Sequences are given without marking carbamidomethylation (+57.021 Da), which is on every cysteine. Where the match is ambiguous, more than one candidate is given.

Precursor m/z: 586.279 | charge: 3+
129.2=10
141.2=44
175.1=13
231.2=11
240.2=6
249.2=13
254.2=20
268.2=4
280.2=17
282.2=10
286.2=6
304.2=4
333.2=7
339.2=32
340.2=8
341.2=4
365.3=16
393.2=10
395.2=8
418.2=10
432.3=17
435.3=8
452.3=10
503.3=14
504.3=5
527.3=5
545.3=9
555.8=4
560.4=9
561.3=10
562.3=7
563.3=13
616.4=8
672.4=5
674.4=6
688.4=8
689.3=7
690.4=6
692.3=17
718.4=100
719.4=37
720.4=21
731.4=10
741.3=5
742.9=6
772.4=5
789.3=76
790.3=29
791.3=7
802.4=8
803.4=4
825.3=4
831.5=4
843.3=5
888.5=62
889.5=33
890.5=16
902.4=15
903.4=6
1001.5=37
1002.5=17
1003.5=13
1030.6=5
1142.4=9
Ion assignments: 175.1 (y1); 249.2 (a2); 282.2 (y4^2); 286.2 (y2-H2O); 304.2 (y2); 395.2 (y6^2); 432.3 (y3); 545.3 (y4-H2O); 563.3 (y4); 674.4 (y5-H2O); 692.3 (y5); 718.4 (b12-H2O^2); 741.3 (y12^2); 772.4 (y6-NH3); 789.3 (y6); 790.3 (y6 13C); 902.4 (y7); 903.4 (y7 13C); 1030.6 (y8)
ID: EFFSSEKLPEMQER - confident
PTMs: none
Molecular formula: C77H117N19O26S
Monoisotopic mass: 1755.8138 Da
Explained intensity: 37%
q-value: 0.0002
From protein: Trigger factor (tig, Q118P4)
Neutral mass: 1755.815 Da

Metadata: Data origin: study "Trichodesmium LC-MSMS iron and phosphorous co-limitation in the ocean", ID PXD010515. The biological material was derived from Trichodesmium erythraeum IMS101. The sample: strain: IMS101. The digest was prepared with trypsin. Mass spectrometer used: Orbitrap Fusion. Fragment masses are of low resolution, good to about 0.5 m/z.